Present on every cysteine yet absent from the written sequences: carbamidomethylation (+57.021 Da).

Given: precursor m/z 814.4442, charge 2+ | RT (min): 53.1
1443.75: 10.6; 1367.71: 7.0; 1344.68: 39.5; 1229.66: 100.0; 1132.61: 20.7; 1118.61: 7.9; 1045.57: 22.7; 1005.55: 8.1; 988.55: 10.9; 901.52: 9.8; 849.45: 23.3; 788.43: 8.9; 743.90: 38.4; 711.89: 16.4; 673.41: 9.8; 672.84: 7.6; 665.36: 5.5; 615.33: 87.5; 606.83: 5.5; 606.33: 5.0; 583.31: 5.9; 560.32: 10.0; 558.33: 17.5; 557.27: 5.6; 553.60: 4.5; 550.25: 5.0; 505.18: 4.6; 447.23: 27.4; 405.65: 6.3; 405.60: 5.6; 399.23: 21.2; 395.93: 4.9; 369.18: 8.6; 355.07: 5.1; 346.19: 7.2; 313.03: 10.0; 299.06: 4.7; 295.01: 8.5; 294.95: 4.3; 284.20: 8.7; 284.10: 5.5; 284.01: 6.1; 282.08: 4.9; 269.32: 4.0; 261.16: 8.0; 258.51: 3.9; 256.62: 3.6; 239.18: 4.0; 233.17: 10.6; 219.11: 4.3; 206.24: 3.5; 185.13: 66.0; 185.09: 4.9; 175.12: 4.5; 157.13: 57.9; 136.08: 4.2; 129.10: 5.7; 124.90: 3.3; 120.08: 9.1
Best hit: AIVDPSGSLDLLTGNR
Chance of being right: 0.99
Also possible: none
PTMs: none; Elemental formula: C69H118N20O25; Precursor mass error: +9.9 ppm; Matched intensity: 66%; Species: Homo sapiens; Observed mass: 1626.874 Da; Order not shown by the fragments: A1-I2, G14-N15
Peak assignments: 157.13 [a2] | 175.12 [y1] | 185.09 [int PS] | 185.13 [b2] | 284.20 [b3] | 346.19 [y3] | 399.23 [b4] | 447.23 [y4] | 560.32 [y5] | 583.31 [b6] | 606.33 [y12-H2O^2+] | 606.83 [y12-H2O^2+ isotope] | 615.33 [y12^2+] | 672.84 [y13^2+] | 673.41 [y6] | 788.43 [y7] | 901.52 [y8] | 988.55 [y9] | 1045.57 [y10] | 1132.61 [y11] | 1229.66 [y12] | 1344.68 [y13] | 1443.75 [y14]

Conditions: The sample originates from Homo sapiens. Precursor fragmentation: HCD.